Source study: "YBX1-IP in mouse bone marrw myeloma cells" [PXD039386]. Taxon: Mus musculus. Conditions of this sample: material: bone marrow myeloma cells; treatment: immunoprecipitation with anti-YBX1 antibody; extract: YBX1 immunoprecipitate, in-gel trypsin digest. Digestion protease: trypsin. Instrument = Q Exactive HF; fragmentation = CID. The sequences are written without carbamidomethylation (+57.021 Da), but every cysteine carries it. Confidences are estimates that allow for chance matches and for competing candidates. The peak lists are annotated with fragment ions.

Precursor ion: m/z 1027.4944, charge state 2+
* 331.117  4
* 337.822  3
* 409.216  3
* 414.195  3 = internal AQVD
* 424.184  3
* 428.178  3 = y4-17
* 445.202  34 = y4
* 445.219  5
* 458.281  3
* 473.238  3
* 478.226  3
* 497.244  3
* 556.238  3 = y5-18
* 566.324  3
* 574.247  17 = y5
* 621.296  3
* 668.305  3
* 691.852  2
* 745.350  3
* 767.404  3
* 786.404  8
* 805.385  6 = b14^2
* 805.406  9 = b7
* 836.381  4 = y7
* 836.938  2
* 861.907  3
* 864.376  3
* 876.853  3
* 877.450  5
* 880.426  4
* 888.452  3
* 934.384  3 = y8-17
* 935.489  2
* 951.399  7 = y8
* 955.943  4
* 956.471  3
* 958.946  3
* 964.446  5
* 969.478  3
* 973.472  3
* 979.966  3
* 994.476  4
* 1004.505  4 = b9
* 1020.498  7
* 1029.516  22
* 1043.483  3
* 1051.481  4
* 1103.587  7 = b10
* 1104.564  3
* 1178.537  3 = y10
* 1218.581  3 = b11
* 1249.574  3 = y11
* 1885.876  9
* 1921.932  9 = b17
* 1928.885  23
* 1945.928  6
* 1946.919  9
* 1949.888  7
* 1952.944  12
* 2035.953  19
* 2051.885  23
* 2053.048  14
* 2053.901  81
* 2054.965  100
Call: GIYKDDIAQVDYVEPSQN
ID confidence: fairly high, 90%
Other contenders: none close
Modifications: none | Chemical formula: C90H136N22O33 | Calculated mass: 2052.9640 Da | Share of listed intensity explained: 21% | From protein: Transcription elongation factor SPT5 (Supt5h, O55201) | Location: 282-299 | Species: Mus musculus | Cleavage: one end was not made by the enzyme | Residues whose order the peaks leave open: G1-I7, Y12-V13, P15-Q17